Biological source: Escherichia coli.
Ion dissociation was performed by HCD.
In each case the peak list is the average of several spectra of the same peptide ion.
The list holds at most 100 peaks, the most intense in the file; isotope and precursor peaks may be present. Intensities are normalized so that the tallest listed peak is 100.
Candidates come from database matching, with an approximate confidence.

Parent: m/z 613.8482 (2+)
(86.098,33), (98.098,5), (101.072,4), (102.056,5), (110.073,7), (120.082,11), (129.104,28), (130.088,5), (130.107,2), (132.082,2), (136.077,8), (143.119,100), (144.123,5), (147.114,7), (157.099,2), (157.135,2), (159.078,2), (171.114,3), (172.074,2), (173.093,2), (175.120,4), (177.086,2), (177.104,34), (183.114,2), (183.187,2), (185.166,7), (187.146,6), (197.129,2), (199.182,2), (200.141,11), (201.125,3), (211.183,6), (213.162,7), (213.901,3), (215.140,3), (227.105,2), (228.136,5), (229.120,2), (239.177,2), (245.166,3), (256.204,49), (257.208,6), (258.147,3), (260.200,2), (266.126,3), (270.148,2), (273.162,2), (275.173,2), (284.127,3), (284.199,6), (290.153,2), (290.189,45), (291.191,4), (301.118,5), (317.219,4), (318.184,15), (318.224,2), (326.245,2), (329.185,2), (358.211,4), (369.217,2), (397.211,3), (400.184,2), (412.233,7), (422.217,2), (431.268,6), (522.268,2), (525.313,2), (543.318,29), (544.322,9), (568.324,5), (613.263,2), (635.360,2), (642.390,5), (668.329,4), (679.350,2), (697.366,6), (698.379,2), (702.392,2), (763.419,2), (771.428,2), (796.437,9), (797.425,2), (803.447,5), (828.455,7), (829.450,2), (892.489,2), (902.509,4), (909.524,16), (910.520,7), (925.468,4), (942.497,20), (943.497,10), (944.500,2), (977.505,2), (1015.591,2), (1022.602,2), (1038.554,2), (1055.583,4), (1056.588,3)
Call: [+57.0215]-FLLVEGVHQK - 0.99
Molecular formula: C57H91N15O15
Calculated monoisotopic mass: 1225.6819 Da
Bond coverage: 8 of 9
Protein: D-3-phosphoglycerate dehydrogenase (serA, P0A9T0)
Residues: 13-22
Organism: Escherichia coli
Order not shown by the fragments: G6-V7
Marked peaks:
mz,ion
147.114,y1
275.173,y2
412.233,y3
568.324,y5
697.366,y6
796.437,y7
909.524,y8
1022.602,y9
318.184,b2
431.268,b3
129.104,y1-H2O
130.088,y1-NH3
258.147,y2-NH3
679.350,y6-H2O
892.489,y8-NH3
177.104,a1
290.189,a2
326.245,internal LLV
422.217,internal GVHQ
86.098,Imm-L/I
101.072,Imm-Q
102.056,Imm-E
110.073,Imm-H
120.082,Imm-F
130.107,y1-H2O isotope
291.191,a2 isotope
698.379,y6 isotope
910.520,y8 isotope